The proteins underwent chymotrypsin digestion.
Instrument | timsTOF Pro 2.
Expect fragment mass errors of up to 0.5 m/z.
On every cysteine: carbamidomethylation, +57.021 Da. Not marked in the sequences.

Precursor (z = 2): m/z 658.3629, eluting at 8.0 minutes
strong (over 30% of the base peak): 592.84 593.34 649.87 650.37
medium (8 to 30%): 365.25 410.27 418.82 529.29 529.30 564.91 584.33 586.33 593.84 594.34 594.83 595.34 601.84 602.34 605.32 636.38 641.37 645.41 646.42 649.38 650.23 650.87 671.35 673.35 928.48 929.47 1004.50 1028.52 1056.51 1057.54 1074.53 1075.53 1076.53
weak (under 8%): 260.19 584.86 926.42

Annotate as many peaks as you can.
260.19	y2
645.41	y5
1074.53	y9
671.35	b6
928.48	b8
1056.51	b9
592.84	b10^2+
410.27	b4-17
1028.52	a9
649.38	precursor-18^2+
1075.53	y9 isotope

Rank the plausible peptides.
- KLANEDKEQKL: confident

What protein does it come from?
Rootletin (CROCC, Q5TZA2), residues 1237 to 1247.

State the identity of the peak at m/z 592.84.
What appears at m/z 592.84 is b10^2+, namely the first 10 residues (KLANEDKEQK), charge 2+.